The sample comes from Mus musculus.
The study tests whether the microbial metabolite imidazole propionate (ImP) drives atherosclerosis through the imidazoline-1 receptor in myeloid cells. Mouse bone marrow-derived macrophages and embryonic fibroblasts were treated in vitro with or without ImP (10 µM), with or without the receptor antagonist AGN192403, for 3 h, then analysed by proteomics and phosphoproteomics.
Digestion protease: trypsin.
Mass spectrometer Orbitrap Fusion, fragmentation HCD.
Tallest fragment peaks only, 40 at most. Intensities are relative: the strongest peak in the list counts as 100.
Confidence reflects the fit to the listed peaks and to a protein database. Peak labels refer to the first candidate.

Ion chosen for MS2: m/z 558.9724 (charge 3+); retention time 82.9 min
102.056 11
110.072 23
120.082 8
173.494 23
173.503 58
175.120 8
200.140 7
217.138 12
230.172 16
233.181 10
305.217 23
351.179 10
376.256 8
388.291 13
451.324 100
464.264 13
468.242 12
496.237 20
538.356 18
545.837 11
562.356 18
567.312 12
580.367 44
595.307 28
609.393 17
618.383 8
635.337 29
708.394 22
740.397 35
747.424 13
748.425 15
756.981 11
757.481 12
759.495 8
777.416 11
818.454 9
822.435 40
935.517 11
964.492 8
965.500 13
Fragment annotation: 102.056 is immonium E; 110.072 is immonium H; 217.138 is a2; 305.217 is tag ion; 351.179 is internal NHV; 451.324 is y1; 464.264 is internal LNHV; 468.242 is a4; 496.237 is b4; 562.356 is y2-H2O; 567.312 is a5; 580.367 is y2; 595.307 is b5; 708.394 is b6; 740.397 is y3; 822.435 is b7; 935.517 is b8
Plausible peptides:
- MLNHVLNIC[Carbamidomethyl]EK[TMTpro] (prob. 99%)
Modifications: carbamidomethylation on C9 and a TMTpro tag on K11 | Elemental formula: C66[13C]7H124N18[15N]2O20S2 | Calculated mass: 1673.8918 Da | Precursor mass error: +2.1 ppm | Protein's organism: Mus musculus | Residues whose order the peaks leave open: M1-H4